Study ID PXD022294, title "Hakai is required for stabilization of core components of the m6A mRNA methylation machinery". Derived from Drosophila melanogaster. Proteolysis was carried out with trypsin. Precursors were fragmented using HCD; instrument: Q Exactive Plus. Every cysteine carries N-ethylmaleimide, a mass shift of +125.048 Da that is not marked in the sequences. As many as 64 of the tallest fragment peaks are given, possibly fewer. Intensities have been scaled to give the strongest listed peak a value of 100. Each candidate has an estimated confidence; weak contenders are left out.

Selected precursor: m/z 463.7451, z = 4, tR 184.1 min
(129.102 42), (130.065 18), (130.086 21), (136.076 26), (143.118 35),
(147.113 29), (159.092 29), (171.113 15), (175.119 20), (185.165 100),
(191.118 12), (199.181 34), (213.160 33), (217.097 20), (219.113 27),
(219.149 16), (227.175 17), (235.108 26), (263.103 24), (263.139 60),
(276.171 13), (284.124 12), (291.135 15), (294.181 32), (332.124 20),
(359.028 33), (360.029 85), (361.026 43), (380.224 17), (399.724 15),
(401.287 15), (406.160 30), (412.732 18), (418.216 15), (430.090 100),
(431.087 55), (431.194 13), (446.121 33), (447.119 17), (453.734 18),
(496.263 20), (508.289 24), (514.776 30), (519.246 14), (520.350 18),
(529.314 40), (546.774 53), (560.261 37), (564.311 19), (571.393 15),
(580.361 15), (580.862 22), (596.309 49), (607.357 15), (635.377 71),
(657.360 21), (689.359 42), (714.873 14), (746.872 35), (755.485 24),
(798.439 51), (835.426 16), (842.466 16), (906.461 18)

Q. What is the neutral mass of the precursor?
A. First m/z − 1.00728, then × 4: 1850.951 Da.

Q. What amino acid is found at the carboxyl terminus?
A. Arginine, written R.

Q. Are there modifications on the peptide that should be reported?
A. Reportable modification: yes; oxidation on M14.

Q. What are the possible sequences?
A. LVFDSVVWAFKHTM[Oxidation]R
Reliability: 99%

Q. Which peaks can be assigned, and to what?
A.
185.165 → a2
546.774 → y8(2+)
596.309 → y9(2+)
689.359 → y11(2+)
560.261 → y4
746.872 → y12(2+)
213.160 → b2
514.776 → y8-64(2+)
159.092 → immonium W
657.360 → y11-64(2+)
496.263 → y4-64
175.119 → y1
564.311 → y9-64(2+)
453.734 → y7(2+)
906.461 → y7
835.426 → y6
842.466 → y7-64
418.216 → y6(2+)
714.873 → y12-64(2+)

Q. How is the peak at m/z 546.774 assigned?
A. The peak at m/z 546.774 is the ion y8(2+), which here means the last 8 residues (WAFKHTMR), charge 2+.

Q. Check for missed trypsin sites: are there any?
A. Yes, 1; the enzyme did not cut after K11.